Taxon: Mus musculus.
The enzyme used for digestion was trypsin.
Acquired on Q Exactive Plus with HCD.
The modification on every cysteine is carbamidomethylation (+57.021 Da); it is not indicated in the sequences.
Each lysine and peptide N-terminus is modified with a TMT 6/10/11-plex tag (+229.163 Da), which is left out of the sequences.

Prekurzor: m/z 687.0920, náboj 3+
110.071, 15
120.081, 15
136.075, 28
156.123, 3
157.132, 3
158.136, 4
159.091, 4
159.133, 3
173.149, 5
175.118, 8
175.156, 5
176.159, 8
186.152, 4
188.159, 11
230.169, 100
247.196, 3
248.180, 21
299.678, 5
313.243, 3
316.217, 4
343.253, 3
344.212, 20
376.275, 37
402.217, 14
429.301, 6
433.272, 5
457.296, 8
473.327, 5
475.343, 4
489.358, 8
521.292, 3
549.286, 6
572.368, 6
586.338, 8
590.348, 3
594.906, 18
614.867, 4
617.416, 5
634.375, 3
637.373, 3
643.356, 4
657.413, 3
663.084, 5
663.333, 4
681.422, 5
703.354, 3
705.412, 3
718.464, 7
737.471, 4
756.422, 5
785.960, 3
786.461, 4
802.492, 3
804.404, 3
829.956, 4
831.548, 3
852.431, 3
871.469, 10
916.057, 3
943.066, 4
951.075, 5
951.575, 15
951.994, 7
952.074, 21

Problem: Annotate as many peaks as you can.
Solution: y1 = 376.275, y2 = 489.358, y3 = 617.416, y4 = 718.464, y5 = 831.548, y6^2 = 594.906, y9^2 = 737.471, b1 = 344.212, b2 = 457.296, b3 = 586.338, b4 = 643.356, b6 = 871.469, b7^2 = 614.867, b10^2 = 785.960, a1 = 316.217, a2 = 429.301, precursor-17^3 = 681.422, whole tag = 230.169, b10^2+i = 786.461

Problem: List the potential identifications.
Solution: NIEGIDKLTQLK, near certain, 99%

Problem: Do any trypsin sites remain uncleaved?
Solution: Cleavage was missed after K7, for a total of 1.

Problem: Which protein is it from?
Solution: Protein phosphatase 1 regulatory subunit 7 (Ppp1r7, Q3UM45), residues 157 to 168.

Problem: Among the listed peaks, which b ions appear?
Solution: b1, b2, b3, b4, b6, b7 and b10.

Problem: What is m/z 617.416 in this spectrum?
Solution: At m/z 617.416: y3, corresponding to the last 3 residues (QLK), charge 1+.